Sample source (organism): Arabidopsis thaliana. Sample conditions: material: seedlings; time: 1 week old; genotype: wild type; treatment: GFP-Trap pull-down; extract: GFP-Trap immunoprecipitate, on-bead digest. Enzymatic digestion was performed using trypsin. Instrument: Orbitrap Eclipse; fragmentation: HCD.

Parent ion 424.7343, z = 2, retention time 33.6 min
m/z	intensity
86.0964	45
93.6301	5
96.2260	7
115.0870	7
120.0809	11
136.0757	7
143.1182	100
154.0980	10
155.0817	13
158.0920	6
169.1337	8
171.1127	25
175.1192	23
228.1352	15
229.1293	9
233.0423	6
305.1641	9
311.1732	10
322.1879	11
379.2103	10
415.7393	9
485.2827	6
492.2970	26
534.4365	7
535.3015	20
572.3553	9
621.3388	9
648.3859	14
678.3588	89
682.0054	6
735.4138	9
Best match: AVGELGFR
Confidence: confident
Mods: none | Calculated monoisotopic mass: 847.4552 Da | Explained intensity: 72% | Backbone bonds with an ion: 6 of 7 | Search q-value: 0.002 | Termini: one end was not made by the enzyme | Order taken from the database: A1-V2
Ions assigned:
175.1192: y1
322.1879: y2
379.2103: y3
492.2970: y4
621.3388: y5
311.1732: y5(2+)
678.3588: y6
171.1127: b2
228.1352: b3
158.0920: y1-17
305.1641: y2-17
143.1182: a2
86.0964: immonium L/I
120.0809: immonium F